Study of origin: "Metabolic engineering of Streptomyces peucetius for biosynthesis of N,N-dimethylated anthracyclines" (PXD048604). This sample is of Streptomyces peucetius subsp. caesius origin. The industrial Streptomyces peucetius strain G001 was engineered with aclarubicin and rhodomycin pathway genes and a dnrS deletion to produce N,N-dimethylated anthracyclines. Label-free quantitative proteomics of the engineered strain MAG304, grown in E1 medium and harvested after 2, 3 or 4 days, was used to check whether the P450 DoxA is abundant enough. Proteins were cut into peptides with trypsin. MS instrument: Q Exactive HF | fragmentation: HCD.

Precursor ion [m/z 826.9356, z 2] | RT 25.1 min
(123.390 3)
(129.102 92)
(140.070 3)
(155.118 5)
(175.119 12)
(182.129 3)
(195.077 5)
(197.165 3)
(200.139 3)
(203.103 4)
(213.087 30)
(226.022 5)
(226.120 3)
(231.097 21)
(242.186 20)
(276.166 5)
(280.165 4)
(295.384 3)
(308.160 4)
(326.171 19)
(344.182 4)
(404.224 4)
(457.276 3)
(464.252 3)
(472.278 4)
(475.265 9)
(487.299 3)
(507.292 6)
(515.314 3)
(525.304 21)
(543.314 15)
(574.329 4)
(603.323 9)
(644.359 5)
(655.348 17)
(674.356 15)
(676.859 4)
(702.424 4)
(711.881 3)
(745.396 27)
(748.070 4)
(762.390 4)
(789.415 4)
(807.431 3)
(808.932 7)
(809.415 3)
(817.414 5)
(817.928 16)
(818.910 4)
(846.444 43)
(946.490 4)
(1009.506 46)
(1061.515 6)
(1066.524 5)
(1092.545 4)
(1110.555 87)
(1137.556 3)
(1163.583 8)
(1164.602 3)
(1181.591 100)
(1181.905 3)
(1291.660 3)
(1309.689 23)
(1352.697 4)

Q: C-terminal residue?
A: Arginine, i.e. R.

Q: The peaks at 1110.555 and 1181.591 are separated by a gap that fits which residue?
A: The gap comes to 71.036. The residue that fits is alanine (A), residue mass 71.037.

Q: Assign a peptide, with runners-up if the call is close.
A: ETIKATYTAAQAQTR
Certainty: 99%

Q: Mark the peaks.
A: 175.119 = y1, 200.139 = internal-KA, 203.103 = a2, 213.087 = b2-H2O, 231.097 = b2, 242.186 = internal-IK, 276.166 = y2, 326.171 = b3-H2O, 344.182 = b3, 404.224 = y3, 464.252 = internal-KATY, 472.278 = b4, 475.265 = y4, 525.304 = b5-H2O, 543.314 = b5, 603.323 = y5, 644.359 = b6, 655.348 = y12++, 674.356 = y6, 711.881 = y13++, 745.396 = y7, 789.415 = b7-H2O, 807.431 = b7, 817.928 = precursor-H2O++, 846.444 = y8, 1009.506 = y9, 1092.545 = y10-H2O, 1110.555 = y10, 1163.583 = y11-H2O, 1181.591 = y11, 1309.689 = y12

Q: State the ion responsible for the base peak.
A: The peak at m/z 1181.591 is assigned to y11, which represents the last 11 residues (ATYTAAQAQTR), charge 1+.

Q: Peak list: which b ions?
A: b2, b3, b4, b5, b6 and b7.

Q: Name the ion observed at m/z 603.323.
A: The m/z 603.323 peak is y5, meaning the last 5 residues (QAQTR), charge 1+.

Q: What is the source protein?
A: PspA/IM30 family protein (OGH68_09520, A0ABY6I4D9), residues 134 to 148.